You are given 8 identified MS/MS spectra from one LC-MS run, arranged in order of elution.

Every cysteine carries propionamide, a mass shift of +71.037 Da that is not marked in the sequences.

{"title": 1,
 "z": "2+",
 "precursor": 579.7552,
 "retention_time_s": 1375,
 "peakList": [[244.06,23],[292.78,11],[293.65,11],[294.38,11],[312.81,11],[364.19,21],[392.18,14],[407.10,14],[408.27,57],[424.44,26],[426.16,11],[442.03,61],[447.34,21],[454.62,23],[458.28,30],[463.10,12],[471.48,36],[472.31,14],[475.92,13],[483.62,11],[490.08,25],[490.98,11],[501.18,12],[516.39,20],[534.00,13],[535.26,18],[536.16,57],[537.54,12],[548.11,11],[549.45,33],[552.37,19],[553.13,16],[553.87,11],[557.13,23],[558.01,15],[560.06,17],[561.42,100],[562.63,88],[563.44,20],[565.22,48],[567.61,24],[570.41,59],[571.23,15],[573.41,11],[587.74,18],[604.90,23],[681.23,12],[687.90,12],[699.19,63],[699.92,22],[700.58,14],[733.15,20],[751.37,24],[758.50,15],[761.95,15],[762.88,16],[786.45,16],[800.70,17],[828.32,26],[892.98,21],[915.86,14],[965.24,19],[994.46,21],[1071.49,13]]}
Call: ESNEYQNFK
Posterior probability: 0.99
Not ruled out: none
Monoisotopic mass: 1157.4989 Da; Bonds covered: 5 of 8; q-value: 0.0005; Protein's organism: Eubacterium maltosivorans; Observed mass: 1157.496 Da
Assignments: 699.19 y5, 442.03 b4-H2O, 570.41 precursor-H2O²⁺, 408.27 y3, 536.16 y4, 471.48 y7²⁺, 828.32 y6, 751.37 b6, 733.15 b6-H2O

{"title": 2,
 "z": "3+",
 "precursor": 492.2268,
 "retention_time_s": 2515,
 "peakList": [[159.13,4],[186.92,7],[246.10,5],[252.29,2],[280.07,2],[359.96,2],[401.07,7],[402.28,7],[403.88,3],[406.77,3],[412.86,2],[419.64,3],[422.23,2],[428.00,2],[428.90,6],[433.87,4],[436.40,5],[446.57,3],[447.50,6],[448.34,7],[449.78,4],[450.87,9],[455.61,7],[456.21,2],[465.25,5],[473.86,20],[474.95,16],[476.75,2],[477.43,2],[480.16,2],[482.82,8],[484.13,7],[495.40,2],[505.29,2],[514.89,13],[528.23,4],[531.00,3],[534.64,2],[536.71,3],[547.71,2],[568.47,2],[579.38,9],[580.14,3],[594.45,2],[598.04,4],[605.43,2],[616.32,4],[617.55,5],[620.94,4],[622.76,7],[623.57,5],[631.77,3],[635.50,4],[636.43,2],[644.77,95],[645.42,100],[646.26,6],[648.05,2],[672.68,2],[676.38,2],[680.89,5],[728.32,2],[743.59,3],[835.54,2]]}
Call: SVMEVEKNDHCI
Posterior probability: 0.99
Not ruled out: none
Monoisotopic mass: 1473.6592 Da; Bonds covered: 4 of 11; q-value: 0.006; Protein's organism: Eubacterium maltosivorans; Observed mass: 1473.659 Da
Assignments: 644.77 y10²⁺, 514.89 y8²⁺, 579.38 y9²⁺, 465.25 y7²⁺, 159.13 a2

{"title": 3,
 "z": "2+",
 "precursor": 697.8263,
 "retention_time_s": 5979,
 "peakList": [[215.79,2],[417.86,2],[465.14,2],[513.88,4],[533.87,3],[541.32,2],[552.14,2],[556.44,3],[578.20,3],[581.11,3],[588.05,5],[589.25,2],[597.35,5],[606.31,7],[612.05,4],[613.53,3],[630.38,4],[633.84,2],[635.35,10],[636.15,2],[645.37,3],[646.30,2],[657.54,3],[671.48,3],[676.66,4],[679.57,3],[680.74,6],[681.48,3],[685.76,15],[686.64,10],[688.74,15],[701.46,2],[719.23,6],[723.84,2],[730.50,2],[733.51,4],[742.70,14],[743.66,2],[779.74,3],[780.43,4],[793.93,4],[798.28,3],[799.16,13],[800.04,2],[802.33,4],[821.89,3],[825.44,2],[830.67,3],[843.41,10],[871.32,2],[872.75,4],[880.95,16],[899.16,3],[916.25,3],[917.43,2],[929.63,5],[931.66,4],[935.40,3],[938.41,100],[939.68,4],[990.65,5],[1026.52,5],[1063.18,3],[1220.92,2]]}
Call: SSETFFVTDFSK
Posterior probability: 0.90
Not ruled out: none
Monoisotopic mass: 1393.6402 Da; Bonds covered: 3 of 11; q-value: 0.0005; Protein's organism: Eubacterium maltosivorans; Observed mass: 1393.638 Da
Assignments: 688.74 precursor-H2O²⁺, 843.41 y7, 990.65 y8, 597.35 y5, 780.43 b7-H2O, 681.48 b6-H2O, 798.28 b7, 825.44 y7-H2O, 552.14 b5

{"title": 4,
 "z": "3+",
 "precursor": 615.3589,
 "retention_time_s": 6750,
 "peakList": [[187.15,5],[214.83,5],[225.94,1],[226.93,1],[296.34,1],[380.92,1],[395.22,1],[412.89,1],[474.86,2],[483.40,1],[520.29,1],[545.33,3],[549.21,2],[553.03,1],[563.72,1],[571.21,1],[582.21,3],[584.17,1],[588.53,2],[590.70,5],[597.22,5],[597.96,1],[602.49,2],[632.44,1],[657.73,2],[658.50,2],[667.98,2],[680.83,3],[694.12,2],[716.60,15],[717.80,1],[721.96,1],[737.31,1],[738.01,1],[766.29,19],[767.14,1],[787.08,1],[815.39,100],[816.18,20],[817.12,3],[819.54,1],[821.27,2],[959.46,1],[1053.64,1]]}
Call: TIVVAVETFVKHPLYK
Posterior probability: 0.90
Not ruled out: none
Monoisotopic mass: 1843.0608 Da; Bonds covered: 4 of 15; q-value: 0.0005; Protein's organism: Eubacterium maltosivorans; Observed mass: 1843.055 Da
Assignments: 815.39 y14²⁺, 766.29 y13²⁺, 716.60 y12²⁺, 214.83 b2, 680.83 y11²⁺, 694.12 b7-H2O

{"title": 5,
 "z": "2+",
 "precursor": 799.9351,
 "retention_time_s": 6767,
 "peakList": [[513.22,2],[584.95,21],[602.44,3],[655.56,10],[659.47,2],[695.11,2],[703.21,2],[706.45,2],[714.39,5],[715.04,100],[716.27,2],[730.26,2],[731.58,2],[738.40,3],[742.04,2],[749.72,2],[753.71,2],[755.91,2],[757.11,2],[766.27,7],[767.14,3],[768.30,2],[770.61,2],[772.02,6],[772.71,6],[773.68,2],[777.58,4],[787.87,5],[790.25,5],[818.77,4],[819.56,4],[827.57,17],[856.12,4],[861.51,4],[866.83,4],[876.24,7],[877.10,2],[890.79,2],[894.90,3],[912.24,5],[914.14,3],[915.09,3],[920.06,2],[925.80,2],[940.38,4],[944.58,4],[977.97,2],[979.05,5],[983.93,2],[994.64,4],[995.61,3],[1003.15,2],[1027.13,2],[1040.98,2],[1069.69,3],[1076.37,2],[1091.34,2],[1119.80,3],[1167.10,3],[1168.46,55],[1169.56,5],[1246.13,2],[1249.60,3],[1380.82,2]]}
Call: GLPYPMLGDPAGVLAK
Posterior probability: 0.90
Not ruled out: none
Monoisotopic mass: 1597.8538 Da; Bonds covered: 4 of 15; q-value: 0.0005; Protein's organism: Eubacterium maltosivorans; Observed mass: 1597.856 Da
Assignments: 715.04 y14²⁺, 1168.46 y12, 584.95 y12²⁺, 827.57 y9, 655.56 y7, 944.58 b9

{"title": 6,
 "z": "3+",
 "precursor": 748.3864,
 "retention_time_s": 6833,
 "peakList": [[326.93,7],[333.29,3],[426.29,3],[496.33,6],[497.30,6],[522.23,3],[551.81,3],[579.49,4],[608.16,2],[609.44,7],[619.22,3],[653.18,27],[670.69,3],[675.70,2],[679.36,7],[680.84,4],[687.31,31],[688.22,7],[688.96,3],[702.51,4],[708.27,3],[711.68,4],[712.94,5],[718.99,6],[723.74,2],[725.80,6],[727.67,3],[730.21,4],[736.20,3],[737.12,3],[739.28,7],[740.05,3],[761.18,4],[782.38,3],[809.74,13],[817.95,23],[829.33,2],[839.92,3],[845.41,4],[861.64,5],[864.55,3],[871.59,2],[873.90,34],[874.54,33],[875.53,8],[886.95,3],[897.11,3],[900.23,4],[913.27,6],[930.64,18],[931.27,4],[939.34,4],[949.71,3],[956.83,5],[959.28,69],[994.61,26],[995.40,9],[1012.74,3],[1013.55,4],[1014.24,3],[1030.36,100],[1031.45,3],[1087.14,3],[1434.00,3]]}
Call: ALAAGIEDVVFDRGGYIYTGR
Posterior probability: 0.99
Not ruled out: none
Monoisotopic mass: 2242.1382 Da; Bonds covered: 14 of 20; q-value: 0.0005; Protein's organism: Eubacterium maltosivorans; Observed mass: 2242.137 Da
Assignments: 1030.36 y19²⁺, 959.28 y17²⁺, 873.90 y15²⁺, 687.31 y19³⁺, 653.18 y11²⁺, 994.61 y18²⁺, 817.95 b16²⁺, 930.64 y16²⁺, 809.74 y14²⁺, 679.36 b13²⁺, 609.44 y5, 496.33 y4, 579.49 y10²⁺, 702.51 y12²⁺, 333.29 y3, 829.33 y7

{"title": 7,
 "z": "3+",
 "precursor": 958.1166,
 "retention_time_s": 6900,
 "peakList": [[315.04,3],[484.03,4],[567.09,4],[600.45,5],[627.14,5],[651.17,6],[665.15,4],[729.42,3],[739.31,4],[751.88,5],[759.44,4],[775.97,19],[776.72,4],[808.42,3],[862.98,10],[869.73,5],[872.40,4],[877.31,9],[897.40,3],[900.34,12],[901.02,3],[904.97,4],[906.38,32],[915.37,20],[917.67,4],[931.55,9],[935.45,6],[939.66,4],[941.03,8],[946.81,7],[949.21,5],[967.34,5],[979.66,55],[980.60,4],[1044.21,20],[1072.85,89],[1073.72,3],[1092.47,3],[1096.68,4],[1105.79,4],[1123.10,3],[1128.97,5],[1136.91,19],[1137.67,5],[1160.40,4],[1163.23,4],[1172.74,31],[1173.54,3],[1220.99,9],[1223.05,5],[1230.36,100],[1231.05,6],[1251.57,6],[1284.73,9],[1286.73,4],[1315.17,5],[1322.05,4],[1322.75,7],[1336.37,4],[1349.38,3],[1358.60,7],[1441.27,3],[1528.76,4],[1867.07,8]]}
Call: GVSGIDAEGEPFYGPEEDKMLFDTIR
Posterior probability: 0.90
Not ruled out: none
Monoisotopic mass: 2871.3273 Da; Bonds covered: 11 of 25; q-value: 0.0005; Protein's organism: Eubacterium maltosivorans; Observed mass: 2871.328 Da
Assignments: 1230.36 y21²⁺, 1072.85 y18²⁺, 979.66 y16²⁺, 906.38 y24³⁺, 1172.74 y20²⁺, 915.37 b10, 1044.21 y17²⁺, 1136.91 y19²⁺, 775.97 y13²⁺, 877.31 y23³⁺ or y7-H2O, 1220.99 y21-H2O²⁺, 1358.60 y24²⁺, 1322.75 b13, 651.17 y5, 600.45 b7, 1315.17 y23²⁺, 1286.73 y22²⁺, 729.42 b8, 897.40 b10-H2O

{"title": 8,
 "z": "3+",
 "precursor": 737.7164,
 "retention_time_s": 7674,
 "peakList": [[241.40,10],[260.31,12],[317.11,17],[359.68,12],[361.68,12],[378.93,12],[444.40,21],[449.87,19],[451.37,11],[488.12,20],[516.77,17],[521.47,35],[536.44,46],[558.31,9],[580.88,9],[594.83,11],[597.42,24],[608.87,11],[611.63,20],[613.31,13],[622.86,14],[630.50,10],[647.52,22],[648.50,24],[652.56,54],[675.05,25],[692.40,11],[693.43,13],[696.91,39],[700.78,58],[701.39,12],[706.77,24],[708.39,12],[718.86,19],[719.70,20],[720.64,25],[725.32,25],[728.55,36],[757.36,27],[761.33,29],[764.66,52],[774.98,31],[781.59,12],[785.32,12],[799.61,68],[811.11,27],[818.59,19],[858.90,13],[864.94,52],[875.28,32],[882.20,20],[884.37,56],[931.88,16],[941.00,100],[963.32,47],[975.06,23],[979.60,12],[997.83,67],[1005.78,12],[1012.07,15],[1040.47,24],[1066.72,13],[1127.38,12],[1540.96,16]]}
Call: TSPYSFQGMGADGLELLLLAK
Posterior probability: 0.90
Not ruled out: none
Monoisotopic mass: 2210.1293 Da; Bonds covered: 11 of 20; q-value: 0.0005; Protein's organism: Eubacterium maltosivorans; Observed mass: 2210.127 Da
Assignments: 941.00 b18²⁺, 799.61 y7, 997.83 b19²⁺, 700.78 y14²⁺, 884.37 b17²⁺, 652.56 y6-H2O, 764.66 y15²⁺, 963.32 y18²⁺, 536.44 b5, 706.77 b14²⁺, 444.40 y4, 882.20 y17²⁺, 1012.07 y19²⁺, 781.59 y7-H2O, 1127.38 b11

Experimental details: The sample originates from Eubacterium maltosivorans. The sample: material: cells; time: late exponential phase. Proteins were cut into peptides with trypsin. Instrument: LTQ Orbitrap (fragmentation by CID). Fragment m/z values are accurate only to about 0.5.